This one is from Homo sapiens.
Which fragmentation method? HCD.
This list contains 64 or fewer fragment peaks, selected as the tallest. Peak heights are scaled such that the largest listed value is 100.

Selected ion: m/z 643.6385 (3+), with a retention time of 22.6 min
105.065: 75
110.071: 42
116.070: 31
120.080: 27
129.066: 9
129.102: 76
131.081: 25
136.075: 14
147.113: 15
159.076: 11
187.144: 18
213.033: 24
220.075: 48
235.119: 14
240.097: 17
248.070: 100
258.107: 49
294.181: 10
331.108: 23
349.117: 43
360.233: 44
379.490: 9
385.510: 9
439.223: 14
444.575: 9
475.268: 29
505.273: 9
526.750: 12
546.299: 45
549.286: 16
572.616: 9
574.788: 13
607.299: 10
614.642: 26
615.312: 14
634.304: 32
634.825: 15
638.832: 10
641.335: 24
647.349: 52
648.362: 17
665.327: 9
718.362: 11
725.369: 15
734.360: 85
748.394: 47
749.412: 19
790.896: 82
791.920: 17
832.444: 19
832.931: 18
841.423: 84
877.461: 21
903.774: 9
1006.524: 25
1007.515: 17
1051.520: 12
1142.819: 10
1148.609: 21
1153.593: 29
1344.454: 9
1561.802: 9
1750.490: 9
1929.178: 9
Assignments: b2 = 248.070, y13 2+ = 734.360, y15 2+ = 841.423, y14 2+ = 790.896, y1-H2O = 129.102, y6 = 647.349, a2 = 220.075, y7 = 748.394, y5 = 546.299, y3 = 360.233, b3 = 349.117, y4 = 475.268, F immonium = 120.080, y11 2+ = 641.335, b3-H2O = 331.108, y1 = 147.113, y8 2+ = 439.223
Proposed peptide: SC[Carbamidomethyl]TLGEKFEETTADGRK
ID confidence: confident
Modifications: carbamidomethylation on C2
Formula: C79H129N23O31S
Theoretical neutral mass: 1927.8946 Da
Error: -0.5 ppm
Matched intensity: 50%
Protein match: Fatty acid-binding protein 5 (FABP5, Q01469)
Protein positions: 66-82
Observed mass: 1927.894 Da